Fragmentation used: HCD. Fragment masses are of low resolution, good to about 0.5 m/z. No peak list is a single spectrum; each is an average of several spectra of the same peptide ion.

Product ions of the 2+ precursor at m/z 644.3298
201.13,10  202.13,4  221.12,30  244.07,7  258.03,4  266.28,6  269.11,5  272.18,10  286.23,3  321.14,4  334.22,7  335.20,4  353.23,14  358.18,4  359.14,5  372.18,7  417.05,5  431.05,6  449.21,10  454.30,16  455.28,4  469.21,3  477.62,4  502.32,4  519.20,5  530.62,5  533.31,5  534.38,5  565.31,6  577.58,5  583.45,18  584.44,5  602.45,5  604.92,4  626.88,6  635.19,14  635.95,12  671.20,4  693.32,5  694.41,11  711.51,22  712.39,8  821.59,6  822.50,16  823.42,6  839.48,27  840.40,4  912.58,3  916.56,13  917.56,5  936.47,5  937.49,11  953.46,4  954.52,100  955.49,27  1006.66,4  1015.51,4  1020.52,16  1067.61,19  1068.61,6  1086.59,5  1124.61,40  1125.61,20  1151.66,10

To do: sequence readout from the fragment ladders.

In neutral form, the 2+ precursor at m/z 644.3298 has a mass of 1286.645 Da.

y-ion ladder, read starting at the C-terminus, from H2O plus a proton (19.018):
y? 266.28: +247.26 = a stretch that the mass alone does not identify
y? 353.23: +86.95 = S
y? 454.30: +101.07 = T
y? 583.45: +129.15 = E
y? 711.51: +128.06 = K/Q
y? 839.48: +127.97 = K/Q
y? 954.52: +115.04 = D
y? 1067.61: +113.09 = L/I
y? 1124.61: +57.00 = G
Between the last y ion and the whole peptide (MH+): 163.04 = Y

The b series is read from the N-terminus and starts from a proton (1.007):
b2 221.12: +220.11 = possibly G + Y (order not shown)
b3 334.22: +113.10 = L/I
b4 449.21: +114.99 = D

These steps get as far as YGLD(K/Q)(K/Q)ETS<gap 247.26>, leaving the gaps open. Each L may be isoleucine.

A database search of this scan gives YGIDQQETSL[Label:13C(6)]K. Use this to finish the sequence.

247.26 = L[Label:13C(6)]K (calculated 247.199)
Calculated mass 1286.645 Da; observed 1286.645 Da.

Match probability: 0.99
Annotation:
221.12 b_2
266.28 y_2
334.22 b_3
353.23 y_3
449.21 b_4
454.30 y_4
455.28 y_4 13C
565.31 y_5-18
583.45 y_5
584.44 y_5 13C
635.19 parent-18(2+)
693.32 y_6-18
694.41 y_6-17
711.51 y_6
712.39 y_6 13C
822.50 y_7-17
823.42 y_7-17 13C
839.48 y_7
840.40 y_7 13C
936.47 y_8-18
937.49 y_8-17
954.52 y_8
955.49 y_8 13C
1067.61 y_9
1068.61 y_9 13C
1124.61 y_10
1125.61 y_10 13C